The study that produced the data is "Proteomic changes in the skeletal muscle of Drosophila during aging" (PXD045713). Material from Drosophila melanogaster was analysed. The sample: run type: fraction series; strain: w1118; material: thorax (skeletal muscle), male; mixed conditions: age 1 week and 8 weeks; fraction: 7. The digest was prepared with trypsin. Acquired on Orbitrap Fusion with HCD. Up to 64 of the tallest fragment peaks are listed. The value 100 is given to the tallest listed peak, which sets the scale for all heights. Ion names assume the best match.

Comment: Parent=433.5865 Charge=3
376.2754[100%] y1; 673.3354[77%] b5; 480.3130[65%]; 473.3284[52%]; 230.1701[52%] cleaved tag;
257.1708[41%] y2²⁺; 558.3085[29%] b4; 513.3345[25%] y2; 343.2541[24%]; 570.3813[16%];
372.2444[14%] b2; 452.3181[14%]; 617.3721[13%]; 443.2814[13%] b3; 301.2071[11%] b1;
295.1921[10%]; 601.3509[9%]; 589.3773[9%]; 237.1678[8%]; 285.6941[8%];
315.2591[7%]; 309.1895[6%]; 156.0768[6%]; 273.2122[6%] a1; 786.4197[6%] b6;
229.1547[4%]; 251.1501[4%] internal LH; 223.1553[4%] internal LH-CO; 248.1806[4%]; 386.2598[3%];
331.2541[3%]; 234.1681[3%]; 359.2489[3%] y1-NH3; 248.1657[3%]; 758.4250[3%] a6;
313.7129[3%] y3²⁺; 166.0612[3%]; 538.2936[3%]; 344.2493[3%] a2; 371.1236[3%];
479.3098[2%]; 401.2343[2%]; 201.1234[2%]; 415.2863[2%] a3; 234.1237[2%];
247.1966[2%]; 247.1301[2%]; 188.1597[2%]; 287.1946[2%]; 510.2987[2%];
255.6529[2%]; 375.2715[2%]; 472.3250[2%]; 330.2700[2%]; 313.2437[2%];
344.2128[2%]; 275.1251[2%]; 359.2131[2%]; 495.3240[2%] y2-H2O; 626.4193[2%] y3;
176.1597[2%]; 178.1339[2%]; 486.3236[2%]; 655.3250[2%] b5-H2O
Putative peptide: (+229.16)-AAADDLHK(+229.16), 99%
Theoretical neutral mass: 1297.7396 Da
Precursor neutral mass: 1297.738 Da